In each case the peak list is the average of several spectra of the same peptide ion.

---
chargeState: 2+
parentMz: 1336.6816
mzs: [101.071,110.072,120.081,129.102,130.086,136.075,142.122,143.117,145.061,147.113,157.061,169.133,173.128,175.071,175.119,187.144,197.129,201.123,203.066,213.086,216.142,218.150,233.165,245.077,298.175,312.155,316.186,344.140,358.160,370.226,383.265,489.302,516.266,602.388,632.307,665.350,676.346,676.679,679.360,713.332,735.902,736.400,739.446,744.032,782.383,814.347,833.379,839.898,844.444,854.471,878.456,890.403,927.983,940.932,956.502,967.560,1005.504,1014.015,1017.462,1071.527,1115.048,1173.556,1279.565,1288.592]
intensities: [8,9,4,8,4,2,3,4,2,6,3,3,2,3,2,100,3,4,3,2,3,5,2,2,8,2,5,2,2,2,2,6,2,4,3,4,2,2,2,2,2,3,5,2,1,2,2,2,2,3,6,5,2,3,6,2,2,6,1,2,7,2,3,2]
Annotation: 147.113 (y1 +K), 218.150 (y2 +A), 489.302 (y5 +GTI), 602.388 (y6 +L), 739.446 (y7 +H), 854.471 (y8 +D), 967.560 (y9 +I), 316.186 (b3 +TLT), 129.102 (y1-H2O), 130.086 (y1-NH3), 201.123 (y2-NH3), 197.129 (b2-H2O), 298.175 (b3-H2O), 187.144 (a2), 175.071 (internal SD-CO), 203.066 (internal SD), 245.077 (internal DE), 344.140 (internal DEV), 110.072 (imm. H)
ID: TLTISDNGVGM(+15.99)TRDEVIDHLGTIAK - strong
Modified residues: oxidation on M11
Elemental formula: C112H190N32O41S
Share of listed intensity explained: 59%
Taxon: Escherichia coli

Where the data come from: The analysed material came from Escherichia coli. The data were collected using HCD fragmentation.